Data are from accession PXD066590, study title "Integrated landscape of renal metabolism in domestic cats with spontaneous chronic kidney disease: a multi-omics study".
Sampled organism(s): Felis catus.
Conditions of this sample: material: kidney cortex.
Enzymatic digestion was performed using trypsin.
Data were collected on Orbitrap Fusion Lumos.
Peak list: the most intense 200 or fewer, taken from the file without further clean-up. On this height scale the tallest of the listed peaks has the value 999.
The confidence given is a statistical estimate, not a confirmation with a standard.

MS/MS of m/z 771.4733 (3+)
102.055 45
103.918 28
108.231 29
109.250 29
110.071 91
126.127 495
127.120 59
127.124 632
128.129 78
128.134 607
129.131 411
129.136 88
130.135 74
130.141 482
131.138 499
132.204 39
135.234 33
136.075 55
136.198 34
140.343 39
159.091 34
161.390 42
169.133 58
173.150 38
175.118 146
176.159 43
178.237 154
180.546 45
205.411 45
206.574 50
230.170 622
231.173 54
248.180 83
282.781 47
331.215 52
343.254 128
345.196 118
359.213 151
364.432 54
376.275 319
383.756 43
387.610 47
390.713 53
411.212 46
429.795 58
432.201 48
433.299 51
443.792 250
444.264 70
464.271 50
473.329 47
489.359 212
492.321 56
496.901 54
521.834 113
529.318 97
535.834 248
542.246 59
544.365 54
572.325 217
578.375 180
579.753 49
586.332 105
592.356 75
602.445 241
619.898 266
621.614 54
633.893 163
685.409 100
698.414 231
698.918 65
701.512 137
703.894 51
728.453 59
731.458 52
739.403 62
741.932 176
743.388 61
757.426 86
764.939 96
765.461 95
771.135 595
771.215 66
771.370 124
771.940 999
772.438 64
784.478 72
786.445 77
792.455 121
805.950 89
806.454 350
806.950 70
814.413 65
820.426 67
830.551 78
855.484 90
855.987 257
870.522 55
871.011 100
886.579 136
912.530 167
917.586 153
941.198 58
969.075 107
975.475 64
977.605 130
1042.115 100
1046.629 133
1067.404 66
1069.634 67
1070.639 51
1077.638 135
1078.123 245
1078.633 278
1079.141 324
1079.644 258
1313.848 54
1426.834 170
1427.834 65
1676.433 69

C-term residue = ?
That is lysine (K).

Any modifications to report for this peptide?
Yes, the following: a TMT 6/10/11-plex tag on the N-terminus, a TMT 6/10/11-plex tag on K4 and a TMT 6/10/11-plex tag on K15.

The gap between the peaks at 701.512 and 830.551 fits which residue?
Delta = 129.039; match: glutamate (E) (residue mass 129.043).

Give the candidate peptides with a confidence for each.
1. [TMT6plex]-EVAK[TMT6plex]PSPVESEVLLK[TMT6plex], 0.99

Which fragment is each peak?
imm(E) (102.055) | tag reporter (126.127) | tag reporter (127.120) | tag reporter (127.124) | tag reporter (128.129) | tag reporter (128.134) | tag reporter (129.131) | tag reporter (129.136) | tag reporter (130.135) | tag reporter (130.141) | tag reporter (131.138) | cleaved tag (230.170) | cleaved tag M+1 (231.173) | a1 (331.215) | b1 (359.213) | y1 (376.275) | b4++ (443.792) | y2 (489.359) | b5++ (492.321) | b3 (529.318) | b6++ (535.834) | int. PVESE (542.246) | y3 (602.445) | b8++ (633.893) | b9++ (698.414) | b9++ M+1 (698.918) | y4 (701.512) | b10++ (741.932) | b11++ (806.454) | b11++ M+1 (806.950) | y5 (830.551) | b12++ (855.987) | b4 (886.579) | b13++ (912.530) | y6 (917.586) | b14++ (969.075) | y14++ (977.605) | y7 (1046.629) | y11 (1426.834) | y11 M+1 (1427.834)

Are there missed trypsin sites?
It has none.

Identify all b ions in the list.
b1, b3, b4, b5, b6, b8, b9, b10, b11, b12, b13 and b14.